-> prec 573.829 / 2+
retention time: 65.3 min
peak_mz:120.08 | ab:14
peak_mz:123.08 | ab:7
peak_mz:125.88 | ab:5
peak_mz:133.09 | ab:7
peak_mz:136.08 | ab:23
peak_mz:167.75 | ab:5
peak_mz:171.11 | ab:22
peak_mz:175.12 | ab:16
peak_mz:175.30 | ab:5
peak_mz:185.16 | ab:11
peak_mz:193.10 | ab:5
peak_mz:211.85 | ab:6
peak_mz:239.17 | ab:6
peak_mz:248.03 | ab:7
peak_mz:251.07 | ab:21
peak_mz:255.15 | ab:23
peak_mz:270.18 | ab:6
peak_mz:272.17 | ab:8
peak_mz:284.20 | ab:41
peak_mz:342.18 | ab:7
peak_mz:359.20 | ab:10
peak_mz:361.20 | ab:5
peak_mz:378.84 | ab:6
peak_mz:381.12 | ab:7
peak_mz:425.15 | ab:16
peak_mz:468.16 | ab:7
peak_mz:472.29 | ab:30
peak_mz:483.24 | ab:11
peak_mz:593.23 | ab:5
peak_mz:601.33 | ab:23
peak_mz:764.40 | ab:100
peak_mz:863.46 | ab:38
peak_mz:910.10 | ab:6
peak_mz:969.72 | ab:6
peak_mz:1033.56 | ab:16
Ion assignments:
764.40,y6
284.20,b3
863.46,y7
472.29,y4
136.08,Y immonium
601.33,y5
255.15,y2-NH3
171.11,b2
1033.56,y9
175.12,y1
359.20,y3
272.17,y2
342.18,y3-NH3
270.18,int(GLV)
Rank 1: LGLVYELSPR, 0.99
Modified residues: none
Monoisotopic mass: 1145.6445 Da
Cleavages seen: 9 of 9
Taxon: Echinicola pacifica
Order not fixed by the main ion series: none

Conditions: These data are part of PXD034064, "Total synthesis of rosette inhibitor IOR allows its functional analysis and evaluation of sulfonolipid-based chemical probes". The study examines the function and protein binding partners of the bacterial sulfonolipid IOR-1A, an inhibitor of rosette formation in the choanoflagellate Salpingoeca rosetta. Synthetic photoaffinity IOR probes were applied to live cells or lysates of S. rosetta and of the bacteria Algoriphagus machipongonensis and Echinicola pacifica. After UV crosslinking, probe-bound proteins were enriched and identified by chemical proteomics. The digest was prepared with trypsin.